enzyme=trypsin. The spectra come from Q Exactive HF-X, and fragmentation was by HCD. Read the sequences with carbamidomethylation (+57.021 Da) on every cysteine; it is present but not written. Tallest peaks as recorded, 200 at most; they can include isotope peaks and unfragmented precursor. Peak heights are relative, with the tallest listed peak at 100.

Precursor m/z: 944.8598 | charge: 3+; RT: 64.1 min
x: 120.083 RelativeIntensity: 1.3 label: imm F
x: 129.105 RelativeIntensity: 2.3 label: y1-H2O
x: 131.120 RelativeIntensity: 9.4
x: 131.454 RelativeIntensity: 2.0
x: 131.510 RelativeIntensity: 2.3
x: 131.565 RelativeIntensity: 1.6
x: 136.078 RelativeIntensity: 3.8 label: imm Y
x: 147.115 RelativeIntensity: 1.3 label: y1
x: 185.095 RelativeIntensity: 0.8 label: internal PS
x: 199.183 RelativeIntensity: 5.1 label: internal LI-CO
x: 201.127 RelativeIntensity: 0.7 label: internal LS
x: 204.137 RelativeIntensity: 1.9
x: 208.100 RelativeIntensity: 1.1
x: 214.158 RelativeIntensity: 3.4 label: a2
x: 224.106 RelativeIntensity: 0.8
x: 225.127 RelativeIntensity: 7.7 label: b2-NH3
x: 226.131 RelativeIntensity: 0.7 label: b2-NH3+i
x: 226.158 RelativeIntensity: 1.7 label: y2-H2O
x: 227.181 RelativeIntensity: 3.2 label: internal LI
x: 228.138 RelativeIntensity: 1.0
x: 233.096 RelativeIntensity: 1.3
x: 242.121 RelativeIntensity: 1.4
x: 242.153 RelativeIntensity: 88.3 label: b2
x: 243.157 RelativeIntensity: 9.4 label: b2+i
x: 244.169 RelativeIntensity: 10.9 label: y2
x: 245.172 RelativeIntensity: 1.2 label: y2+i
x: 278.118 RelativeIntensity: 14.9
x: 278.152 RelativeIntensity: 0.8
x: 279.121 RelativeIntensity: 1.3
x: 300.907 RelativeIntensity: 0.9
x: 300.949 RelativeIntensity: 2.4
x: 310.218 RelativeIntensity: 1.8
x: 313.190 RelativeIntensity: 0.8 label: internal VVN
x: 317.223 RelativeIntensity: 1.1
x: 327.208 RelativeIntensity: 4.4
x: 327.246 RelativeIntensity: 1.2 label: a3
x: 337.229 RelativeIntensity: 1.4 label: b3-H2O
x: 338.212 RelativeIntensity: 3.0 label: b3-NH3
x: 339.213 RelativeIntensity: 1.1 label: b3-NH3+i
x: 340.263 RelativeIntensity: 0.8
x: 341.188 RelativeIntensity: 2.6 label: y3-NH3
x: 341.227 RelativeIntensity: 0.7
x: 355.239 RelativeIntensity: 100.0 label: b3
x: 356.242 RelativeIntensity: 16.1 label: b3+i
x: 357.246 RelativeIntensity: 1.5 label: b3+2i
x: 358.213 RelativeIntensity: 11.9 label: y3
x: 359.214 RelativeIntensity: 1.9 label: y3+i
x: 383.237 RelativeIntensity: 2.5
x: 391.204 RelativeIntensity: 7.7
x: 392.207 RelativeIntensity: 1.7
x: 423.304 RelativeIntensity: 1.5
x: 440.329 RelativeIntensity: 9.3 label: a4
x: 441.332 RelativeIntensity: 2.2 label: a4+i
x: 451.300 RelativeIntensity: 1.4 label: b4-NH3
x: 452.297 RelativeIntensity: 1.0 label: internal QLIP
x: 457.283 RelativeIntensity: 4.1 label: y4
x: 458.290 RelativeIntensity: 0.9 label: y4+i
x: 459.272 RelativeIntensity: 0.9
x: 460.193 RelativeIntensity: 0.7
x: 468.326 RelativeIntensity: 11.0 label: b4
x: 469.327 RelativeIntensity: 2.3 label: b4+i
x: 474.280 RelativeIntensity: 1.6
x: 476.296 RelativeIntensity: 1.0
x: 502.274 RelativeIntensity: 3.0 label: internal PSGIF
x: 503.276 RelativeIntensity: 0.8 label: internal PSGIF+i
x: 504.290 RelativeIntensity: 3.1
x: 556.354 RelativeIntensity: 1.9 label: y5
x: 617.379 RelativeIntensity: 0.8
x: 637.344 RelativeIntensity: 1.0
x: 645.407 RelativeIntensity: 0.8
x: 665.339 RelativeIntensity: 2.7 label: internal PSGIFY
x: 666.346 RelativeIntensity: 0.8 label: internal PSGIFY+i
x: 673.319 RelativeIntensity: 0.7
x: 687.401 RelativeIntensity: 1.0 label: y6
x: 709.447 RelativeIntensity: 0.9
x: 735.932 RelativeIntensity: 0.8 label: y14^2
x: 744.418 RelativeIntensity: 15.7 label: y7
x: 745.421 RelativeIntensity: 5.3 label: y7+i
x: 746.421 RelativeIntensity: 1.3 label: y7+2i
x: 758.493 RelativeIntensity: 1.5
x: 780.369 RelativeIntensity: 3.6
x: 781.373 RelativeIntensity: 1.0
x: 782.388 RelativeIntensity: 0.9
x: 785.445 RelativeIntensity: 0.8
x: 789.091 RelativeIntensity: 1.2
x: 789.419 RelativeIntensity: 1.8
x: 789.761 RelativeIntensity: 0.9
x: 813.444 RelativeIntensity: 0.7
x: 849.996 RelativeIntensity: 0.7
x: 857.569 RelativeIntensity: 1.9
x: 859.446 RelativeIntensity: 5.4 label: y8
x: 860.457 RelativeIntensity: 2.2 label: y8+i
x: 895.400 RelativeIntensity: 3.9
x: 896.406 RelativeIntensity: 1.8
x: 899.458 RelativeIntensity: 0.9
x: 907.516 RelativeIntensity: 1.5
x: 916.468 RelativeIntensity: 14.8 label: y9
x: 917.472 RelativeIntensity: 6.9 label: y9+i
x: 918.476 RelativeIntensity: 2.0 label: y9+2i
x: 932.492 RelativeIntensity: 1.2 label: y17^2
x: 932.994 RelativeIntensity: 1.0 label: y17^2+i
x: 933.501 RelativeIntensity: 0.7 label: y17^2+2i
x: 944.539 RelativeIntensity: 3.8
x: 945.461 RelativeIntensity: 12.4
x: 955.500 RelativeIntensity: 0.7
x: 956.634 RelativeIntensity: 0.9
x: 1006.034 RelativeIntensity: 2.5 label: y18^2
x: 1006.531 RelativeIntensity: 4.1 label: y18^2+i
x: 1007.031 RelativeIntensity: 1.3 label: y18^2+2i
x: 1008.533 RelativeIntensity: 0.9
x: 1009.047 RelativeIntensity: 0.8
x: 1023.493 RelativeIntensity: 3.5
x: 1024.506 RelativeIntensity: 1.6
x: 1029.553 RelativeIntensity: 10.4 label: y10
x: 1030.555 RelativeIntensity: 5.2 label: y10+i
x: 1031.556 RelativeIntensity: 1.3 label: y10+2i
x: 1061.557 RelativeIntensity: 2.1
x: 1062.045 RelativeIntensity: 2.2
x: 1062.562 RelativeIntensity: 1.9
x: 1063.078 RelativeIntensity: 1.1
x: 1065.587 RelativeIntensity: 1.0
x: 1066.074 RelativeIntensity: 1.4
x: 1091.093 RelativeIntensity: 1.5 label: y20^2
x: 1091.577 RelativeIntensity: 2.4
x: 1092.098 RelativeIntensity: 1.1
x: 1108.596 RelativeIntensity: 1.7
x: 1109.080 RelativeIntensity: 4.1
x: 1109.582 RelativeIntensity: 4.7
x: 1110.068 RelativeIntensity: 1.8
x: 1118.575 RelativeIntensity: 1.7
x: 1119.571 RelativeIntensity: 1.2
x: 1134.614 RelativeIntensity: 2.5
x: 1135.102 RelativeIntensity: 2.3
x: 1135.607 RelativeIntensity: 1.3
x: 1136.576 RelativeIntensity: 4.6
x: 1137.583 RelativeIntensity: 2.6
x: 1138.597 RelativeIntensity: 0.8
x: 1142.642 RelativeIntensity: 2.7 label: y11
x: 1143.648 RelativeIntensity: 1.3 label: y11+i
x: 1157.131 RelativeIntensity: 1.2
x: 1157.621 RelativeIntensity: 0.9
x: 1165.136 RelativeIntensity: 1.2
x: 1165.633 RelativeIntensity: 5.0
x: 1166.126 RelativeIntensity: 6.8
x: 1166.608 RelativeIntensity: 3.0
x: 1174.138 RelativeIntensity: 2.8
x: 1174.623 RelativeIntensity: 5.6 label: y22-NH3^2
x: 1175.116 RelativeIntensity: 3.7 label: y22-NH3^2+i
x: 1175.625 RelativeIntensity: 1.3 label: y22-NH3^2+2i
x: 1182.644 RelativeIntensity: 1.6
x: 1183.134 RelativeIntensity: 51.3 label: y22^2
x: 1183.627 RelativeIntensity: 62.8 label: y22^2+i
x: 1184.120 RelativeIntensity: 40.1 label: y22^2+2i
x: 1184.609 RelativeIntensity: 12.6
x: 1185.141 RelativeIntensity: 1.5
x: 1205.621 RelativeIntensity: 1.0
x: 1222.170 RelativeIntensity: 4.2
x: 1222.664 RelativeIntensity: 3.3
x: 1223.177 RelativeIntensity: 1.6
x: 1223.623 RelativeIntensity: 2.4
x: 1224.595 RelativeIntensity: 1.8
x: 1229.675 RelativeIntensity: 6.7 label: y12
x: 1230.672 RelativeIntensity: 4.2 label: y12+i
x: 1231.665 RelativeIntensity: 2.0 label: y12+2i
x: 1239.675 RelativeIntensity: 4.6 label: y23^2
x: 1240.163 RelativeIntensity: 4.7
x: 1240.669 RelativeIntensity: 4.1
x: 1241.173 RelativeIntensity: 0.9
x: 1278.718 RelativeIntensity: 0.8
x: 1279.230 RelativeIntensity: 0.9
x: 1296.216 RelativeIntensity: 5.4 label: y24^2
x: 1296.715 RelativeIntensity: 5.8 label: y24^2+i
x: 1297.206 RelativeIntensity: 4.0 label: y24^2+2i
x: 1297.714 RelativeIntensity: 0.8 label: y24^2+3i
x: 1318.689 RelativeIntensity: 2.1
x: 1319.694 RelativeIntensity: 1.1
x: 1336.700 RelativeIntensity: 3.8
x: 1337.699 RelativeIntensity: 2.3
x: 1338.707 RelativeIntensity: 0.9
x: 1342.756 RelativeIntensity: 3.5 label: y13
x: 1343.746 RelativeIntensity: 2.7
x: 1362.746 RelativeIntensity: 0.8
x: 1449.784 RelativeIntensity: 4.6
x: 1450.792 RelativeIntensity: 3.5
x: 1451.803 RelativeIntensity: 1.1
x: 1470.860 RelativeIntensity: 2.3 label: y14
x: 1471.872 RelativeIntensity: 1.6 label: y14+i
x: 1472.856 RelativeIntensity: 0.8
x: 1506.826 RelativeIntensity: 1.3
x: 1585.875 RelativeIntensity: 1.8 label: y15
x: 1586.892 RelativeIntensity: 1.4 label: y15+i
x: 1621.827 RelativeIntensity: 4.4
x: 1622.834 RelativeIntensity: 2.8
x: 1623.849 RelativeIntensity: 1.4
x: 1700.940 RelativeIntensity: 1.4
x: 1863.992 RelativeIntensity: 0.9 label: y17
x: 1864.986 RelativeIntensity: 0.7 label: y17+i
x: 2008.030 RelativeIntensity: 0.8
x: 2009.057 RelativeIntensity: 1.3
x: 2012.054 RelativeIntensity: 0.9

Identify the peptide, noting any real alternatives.
LQLIPSGIFYDDKLSIIGN[Deamidated]GMVVNPK [near certain]

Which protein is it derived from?
Adenylosuccinate synthetase (purA, A0A1D2LGJ9, Brochothrix thermosphacta), residues 52 to 77.